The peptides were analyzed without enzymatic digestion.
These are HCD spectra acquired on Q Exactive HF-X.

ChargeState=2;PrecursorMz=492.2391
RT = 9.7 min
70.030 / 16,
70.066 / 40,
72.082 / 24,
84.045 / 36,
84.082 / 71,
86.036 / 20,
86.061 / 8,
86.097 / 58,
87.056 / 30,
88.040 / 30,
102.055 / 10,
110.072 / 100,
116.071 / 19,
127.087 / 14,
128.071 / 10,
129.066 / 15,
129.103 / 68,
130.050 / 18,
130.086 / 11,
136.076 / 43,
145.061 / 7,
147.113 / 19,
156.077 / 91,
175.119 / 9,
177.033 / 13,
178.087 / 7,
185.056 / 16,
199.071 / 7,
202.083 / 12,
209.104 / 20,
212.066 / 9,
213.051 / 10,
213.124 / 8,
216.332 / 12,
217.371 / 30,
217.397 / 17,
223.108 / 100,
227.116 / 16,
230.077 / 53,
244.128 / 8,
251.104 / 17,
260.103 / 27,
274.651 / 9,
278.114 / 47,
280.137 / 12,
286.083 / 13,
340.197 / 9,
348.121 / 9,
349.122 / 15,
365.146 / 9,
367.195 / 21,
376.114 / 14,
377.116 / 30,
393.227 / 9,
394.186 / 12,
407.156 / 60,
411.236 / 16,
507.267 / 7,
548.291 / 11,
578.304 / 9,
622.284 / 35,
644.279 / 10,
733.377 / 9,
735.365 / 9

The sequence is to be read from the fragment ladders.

Precursor neutral mass is 982.464 Da (m/z 492.2391, charge state 2+).

Starting from water plus a proton (19.018), the y series reads from the C-terminus:
y1 156.077: +137.059 = H
y2 227.116: +71.039 = A
y3 340.197: +113.081 = L/I
y4 411.236: +71.039 = A
y5 548.291: +137.055 = H
y7 733.377: +185.086 = a gap, perhaps A + N, or G + Q
Difference between MH+ and the last y ion: 250.09 = a gap, perhaps C + F, or S + Y

b series | from N-terminus | start H+ (1.007):
b2 251.104: +250.097 = a gap, perhaps C + F, or S + Y
b3 365.146: +114.042 = N
b(n) 644.279: +279.133 = a gap that this step does not resolve
From the last b ion to the whole peptide (MH+, less water): 321.18 = a gap that this step does not resolve

From b 365.146, y 548.291 and the neutral mass: 71.04 = A

Combined: <gap 250.097>NAHALAH. These steps give only the mass of each gap. Any L could be I.

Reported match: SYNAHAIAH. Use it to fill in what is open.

SY accounts for the 250.097 gap (calc. 250.095).
Total: 982.462 Da calculated, 982.464 Da from the precursor.

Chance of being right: 99%
Fragment annotation: 86.10 = imm. L/I; 87.06 = imm. N; 110.07 = imm. H; 136.08 = imm. Y; 156.08 = y1; 209.10 = y2-H2O; 223.11 = a2; 227.12 = y2; 251.10 = b2; 274.65 = y5++; 340.20 = y3; 348.12 = b3-NH3; 365.15 = b3; 367.20 = y7++; 393.23 = y4-H2O; 394.19 = int NAHA; 411.24 = y4; 548.29 = y5; 644.28 = b6; 733.38 = y7